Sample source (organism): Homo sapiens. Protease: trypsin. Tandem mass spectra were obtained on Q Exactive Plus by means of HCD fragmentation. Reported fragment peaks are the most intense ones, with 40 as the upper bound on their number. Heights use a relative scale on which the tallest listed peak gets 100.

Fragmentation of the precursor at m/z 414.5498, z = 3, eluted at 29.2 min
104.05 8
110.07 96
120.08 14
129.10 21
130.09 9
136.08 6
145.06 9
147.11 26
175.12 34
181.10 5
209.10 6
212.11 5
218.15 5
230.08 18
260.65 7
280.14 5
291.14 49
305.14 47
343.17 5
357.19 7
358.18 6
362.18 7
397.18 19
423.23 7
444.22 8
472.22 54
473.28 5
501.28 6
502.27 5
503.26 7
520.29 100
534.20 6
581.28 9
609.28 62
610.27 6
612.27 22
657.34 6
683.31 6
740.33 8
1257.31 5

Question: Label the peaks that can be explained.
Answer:
520.29 y4
110.07 immonium H
609.28 b5
472.22 b4
305.14 b5^2+
175.12 y1
120.08 immonium F
581.28 a5
444.22 a4
423.23 y3
260.65 y4^2+
503.26 y4-17
343.17 b3
502.27 y4-18

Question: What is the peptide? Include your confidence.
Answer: RGEEHLPTFR
Estimated probability: 99%

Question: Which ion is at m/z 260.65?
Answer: m/z: 260.65 | Ion: y4^2+ | Description: the last 4 residues (PTFR), charge 2+